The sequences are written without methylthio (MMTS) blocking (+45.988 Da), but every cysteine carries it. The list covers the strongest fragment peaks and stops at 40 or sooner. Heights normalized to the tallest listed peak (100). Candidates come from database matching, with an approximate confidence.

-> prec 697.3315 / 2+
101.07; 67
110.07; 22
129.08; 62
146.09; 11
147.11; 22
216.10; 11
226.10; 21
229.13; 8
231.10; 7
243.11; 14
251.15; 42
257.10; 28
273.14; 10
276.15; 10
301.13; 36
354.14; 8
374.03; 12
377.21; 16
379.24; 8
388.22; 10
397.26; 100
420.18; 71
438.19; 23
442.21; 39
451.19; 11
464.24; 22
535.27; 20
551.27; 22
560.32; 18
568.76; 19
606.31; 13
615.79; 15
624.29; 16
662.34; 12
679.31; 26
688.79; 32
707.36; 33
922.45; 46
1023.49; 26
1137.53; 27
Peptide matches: {"GAQNTSQTAASTEK": "confident, 99%"}
Modifications: none | Monoisotopic mass: 1392.6481 Da | Share of listed intensity explained: 33% | Bond coverage: 10 of 13 | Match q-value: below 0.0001 | Species: Gallus gallus | Neutral mass: 1392.648 Da
Annotation: 147.11 is y1, 276.15 is y2, 377.21 is y3, 464.24 is y4, 535.27 is y5, 606.31 is y6, 707.36 is y7, 922.45 is y9, 1023.49 is y10, 1137.53 is y11, 624.29 is y12-H2O++, 354.14 is b4-NH3, 101.07 is a2, 229.13 is a3

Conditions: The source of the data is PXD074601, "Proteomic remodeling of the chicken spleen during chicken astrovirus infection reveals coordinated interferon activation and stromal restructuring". Sample from Gallus gallus. The digesting enzyme was trypsin. Instrument used: Q Exactive.